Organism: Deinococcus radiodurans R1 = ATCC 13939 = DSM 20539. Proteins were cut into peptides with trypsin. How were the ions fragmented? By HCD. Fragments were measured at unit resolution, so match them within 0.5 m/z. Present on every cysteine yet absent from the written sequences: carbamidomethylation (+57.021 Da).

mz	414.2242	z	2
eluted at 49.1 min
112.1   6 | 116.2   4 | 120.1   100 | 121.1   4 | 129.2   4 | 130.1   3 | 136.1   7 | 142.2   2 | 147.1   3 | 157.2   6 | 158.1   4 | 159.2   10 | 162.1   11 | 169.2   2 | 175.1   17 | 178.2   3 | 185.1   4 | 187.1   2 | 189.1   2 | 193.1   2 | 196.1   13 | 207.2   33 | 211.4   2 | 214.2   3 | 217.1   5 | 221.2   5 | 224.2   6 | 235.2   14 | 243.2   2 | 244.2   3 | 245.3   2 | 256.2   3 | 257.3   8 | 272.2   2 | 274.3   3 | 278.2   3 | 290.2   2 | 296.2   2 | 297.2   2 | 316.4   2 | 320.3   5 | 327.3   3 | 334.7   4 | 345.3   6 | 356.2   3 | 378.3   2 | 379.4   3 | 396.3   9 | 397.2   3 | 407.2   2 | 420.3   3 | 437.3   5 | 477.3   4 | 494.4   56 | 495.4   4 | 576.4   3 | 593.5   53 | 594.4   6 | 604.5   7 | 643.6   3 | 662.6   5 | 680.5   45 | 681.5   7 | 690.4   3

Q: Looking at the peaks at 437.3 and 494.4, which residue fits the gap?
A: Observed 57.1, residue mass 57.0, matched to glycine (G).

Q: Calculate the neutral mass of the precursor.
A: A neutral mass of 826.434 Da follows from (m/z − 1.00728) × 2.

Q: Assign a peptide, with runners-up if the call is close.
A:
- FSVGYVR, 99%

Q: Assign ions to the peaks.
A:
m/z 136.1: Y immonium
m/z 157.2: y1-H2O
m/z 175.1: y1
m/z 207.2: a2
m/z 217.1: b2-H2O
m/z 235.2: b2
m/z 256.2: y2-H2O
m/z 257.3: y2-NH3
m/z 274.3: y2
m/z 420.3: y3-NH3
m/z 437.3: y3
m/z 494.4: y4
m/z 495.4: y4 13C
m/z 576.4: y5-NH3
m/z 593.5: y5
m/z 594.4: y5 13C
m/z 680.5: y6
m/z 681.5: y6 13C

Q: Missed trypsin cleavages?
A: No missed cleavages.

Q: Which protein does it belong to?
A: peptidylprolyl isomerase (DR_0071, Q9RY79), residues 552 to 558.

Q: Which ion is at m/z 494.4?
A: The peak at m/z 494.4 belongs to y4, i.e. the last 4 residues (GYVR), charge 1+.

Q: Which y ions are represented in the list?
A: y1, y2, y3, y4, y5 and y6.